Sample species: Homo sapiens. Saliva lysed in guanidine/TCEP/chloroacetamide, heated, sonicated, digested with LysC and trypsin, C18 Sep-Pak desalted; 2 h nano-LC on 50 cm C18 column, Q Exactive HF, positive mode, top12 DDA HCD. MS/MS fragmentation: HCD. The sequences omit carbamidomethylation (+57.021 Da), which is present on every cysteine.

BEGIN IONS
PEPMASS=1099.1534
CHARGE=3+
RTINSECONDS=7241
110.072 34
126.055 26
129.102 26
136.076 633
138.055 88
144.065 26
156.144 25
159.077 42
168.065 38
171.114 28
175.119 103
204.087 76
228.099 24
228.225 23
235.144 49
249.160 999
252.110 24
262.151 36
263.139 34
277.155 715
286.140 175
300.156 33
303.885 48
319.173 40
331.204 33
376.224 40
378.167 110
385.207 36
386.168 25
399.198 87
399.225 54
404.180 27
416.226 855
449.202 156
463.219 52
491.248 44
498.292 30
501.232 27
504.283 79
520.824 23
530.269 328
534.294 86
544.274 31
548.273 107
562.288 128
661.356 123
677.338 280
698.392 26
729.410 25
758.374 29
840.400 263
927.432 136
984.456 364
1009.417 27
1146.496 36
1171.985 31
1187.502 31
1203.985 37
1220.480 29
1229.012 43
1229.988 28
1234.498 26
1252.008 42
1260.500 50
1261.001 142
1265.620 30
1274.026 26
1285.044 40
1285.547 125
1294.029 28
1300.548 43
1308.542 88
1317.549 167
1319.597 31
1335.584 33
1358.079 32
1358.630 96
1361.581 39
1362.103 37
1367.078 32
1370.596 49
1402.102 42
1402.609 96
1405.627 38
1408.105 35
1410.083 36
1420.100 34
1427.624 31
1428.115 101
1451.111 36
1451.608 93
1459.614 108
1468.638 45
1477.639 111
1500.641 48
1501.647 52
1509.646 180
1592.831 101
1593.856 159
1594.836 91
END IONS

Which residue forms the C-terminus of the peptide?
Residue: arginine (R).

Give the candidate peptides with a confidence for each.
YVDAVINHM(+15.99)CGNAVSAGTSSTCGSYFNPGSR
Posterior probability: 98%

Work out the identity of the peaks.
y1 at 175.12, y2 at 262.15, y3 at 319.17, y4 at 416.23, y5 at 530.27, y6 at 677.34, y7 at 840.40, y8 at 927.43, y9 at 984.46, b2 at 263.14, b3 at 378.17, b4 at 449.20, b5 at 548.27, b6 at 661.36, y4-NH3 at 399.20, y24-H2O^2 at 1252.01, y28-NH3^2 at 1451.11, b7-NH3 at 758.37, a2 at 235.14, SA internal at 159.08, AV internal at 171.11, NH internal at 252.11, VDA internal at 286.14, VDAV internal at 385.21, DAVI internal at 399.23, H immonium at 110.07, Y immonium at 136.08, y28-NH3^2+i at 1451.61

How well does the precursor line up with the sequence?
Calculation gives m/z 1099.1449, hence an error of +7.7 ppm.

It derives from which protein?
Pancreatic alpha-amylase (AMY2A, P04746), residues 109 to 139 (other genes whose proteins hold it: 3).

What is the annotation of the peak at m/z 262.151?
m/z 262.151 is due to y2, that is, the last 2 residues (SR), charge 1+.

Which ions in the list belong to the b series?
b2, b3, b4, b5 and b6.